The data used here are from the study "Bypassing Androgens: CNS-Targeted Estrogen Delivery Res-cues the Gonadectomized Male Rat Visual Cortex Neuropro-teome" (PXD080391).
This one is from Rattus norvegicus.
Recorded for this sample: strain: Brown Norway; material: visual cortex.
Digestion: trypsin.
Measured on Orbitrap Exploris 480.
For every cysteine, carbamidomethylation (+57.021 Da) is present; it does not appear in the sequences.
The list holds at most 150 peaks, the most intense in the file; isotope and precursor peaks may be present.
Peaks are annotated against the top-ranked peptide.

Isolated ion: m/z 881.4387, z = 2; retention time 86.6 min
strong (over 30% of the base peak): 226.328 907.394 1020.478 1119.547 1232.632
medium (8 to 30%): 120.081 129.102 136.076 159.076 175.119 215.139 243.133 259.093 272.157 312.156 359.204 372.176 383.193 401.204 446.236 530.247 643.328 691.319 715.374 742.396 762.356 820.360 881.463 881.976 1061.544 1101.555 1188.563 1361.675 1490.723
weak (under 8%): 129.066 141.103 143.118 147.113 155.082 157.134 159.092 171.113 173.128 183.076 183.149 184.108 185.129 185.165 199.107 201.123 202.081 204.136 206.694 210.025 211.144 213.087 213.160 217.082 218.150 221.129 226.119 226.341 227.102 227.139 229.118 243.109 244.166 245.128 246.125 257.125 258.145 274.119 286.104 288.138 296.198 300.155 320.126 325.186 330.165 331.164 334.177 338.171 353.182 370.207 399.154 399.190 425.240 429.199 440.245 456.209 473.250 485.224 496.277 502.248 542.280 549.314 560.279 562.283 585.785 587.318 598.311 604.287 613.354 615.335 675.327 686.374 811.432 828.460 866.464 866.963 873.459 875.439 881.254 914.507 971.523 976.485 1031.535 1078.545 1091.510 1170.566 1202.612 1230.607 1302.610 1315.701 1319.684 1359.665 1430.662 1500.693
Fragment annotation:
y1	175.119
y3	359.204
y4	446.236
y5	560.279
y6	691.319
y7	820.360
y8	907.394
y9	1020.478
y10	1119.547
y11	1232.632
y12	1361.675
y13	1490.723
b2	159.076
b3	272.157
b4	401.204
b5	530.247
b6	643.328
b7	742.396
b4-H2O	383.193
a3	244.166
a5	502.248
a6	615.335
GL-CO internal	143.118
GL internal	171.113
LS-CO internal	173.128
LV-CO internal	185.165
LS internal	201.123
NS internal	202.081
LV internal	213.160
LE-CO internal	215.139
SE internal	217.082
LE internal	243.133
EE internal	259.093
GLE internal	300.155
LSE-H2O internal	312.156
LSE internal	330.165
LEE internal	372.176
GLEE internal	429.199
Assignment: TGLEELVLSEMNSPSR
How sure: firm, 99%
Modifications: none
Monoisotopic mass: 1760.8615 Da
Explained intensity: 50%
Species: Rattus norvegicus
Residues whose order the peaks leave open: T1-G2, P14-S15